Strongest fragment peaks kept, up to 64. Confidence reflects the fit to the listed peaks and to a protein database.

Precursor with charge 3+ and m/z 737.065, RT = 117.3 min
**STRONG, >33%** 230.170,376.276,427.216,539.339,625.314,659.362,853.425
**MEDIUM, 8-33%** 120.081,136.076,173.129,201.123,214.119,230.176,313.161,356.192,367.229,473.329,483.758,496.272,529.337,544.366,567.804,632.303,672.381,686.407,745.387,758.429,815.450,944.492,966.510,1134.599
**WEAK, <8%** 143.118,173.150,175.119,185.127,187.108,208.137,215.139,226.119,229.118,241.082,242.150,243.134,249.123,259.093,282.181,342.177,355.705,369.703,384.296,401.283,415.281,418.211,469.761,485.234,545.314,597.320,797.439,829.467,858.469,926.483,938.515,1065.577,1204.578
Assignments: b5 (853.425), b5++ (427.216), y1 (376.276), intact tag (230.170), y2 (539.339), b3 (625.314), immonium F (120.081), b6 (966.510), y3 (686.407), b3++ (313.161), int. SL-CO (173.129), y4 (815.450), int. SL (201.123), b2 (496.272), b1 (367.229), b6++ (483.758), immonium Y (136.076), b8-H2O (1134.599), y5 (944.492), b8-H2O++ (567.804), int. EE (259.093), b7 (1065.577), int. EI (243.134), int. ID (229.118), b4++ (369.703), int. EE-H2O (241.082), a6 (938.515), int. EI-CO (215.139), b5-H2O++ (418.211), y4-H2O (797.439), int. VS (187.108), a3 (597.320), y5-H2O (926.483)
Candidate: [TMT6plex]-HEEIDLVSLEEFYK[TMT6plex] (confidence 99%)
Modifications: a TMT 6/10/11-plex tag on the N-terminus and a TMT 6/10/11-plex tag on K14; Share of listed intensity explained: 74%; Protein match: THO complex subunit 5 (THOC5, Q13769); Species: Homo sapiens; Residues the ladder does not order: S8-L9

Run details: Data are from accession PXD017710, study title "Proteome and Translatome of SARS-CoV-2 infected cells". Origin (species): Homo sapiens. The sample: run type: fraction series; material: cells; fraction: 3. The digest was prepared with trypsin. Fragmentation: HCD; instrument: Q Exactive HF.